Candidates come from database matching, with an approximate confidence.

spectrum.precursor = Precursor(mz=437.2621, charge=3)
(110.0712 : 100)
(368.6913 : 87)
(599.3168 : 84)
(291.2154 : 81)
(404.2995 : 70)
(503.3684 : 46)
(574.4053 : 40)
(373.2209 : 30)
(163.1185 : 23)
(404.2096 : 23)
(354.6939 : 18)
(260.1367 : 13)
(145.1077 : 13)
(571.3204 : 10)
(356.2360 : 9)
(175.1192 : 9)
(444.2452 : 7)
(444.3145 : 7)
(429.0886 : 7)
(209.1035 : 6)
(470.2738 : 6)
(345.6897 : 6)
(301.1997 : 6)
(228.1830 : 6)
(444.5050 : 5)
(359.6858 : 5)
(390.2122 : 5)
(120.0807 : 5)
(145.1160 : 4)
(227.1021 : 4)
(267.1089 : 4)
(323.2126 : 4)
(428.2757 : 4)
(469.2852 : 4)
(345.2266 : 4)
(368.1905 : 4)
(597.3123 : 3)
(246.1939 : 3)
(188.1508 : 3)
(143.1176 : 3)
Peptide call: [iTRAQ4plex]-DLPEHAVLK[iTRAQ4plex], confident
Modified residues: an iTRAQ 4-plex tag on the N-terminus and an iTRAQ 4-plex tag on K9 | Chemical formula: C54[13C]6H100N14[15N]2O16 | Bonds covered: 8 of 8 | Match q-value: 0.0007 | Protein match: Heterogeneous nuclear ribonucleoprotein U (HNRNPU, Q00839) | Organism: Homo sapiens | Precursor neutral mass: 1308.764 Da | Order taken from the database: none
What each peak is:
ion	m/z
y(1)	291.2154
y(2)	404.2995
y(3)	503.3684
y(4)	574.4053
y(5)^2	356.2360
y(7)^2	469.2852
b(1)	260.1367
b(2)	373.2209
b(3)	470.2738
b(4)	599.3168
b(5)^2	368.6913
b(6)^2	404.2096
b(5)-H2O^2	359.6858
a(2)	345.2266
a(4)	571.3204
int HA	209.1035
int PE	227.1021
int EH	267.1089
immonium H	110.0712
intact tag	145.1077

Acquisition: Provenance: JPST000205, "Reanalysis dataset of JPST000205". Organism: Homo sapiens. Sample conditions: strain: HCT116; material: cells; health: colorectal cancer; itraq mix: metastatic clone (116, 117) vs non-metastatic parent clone (114, 115). For digestion, trypsin was used. The mass spectrometer used for acquisition was LTQ Orbitrap Velos.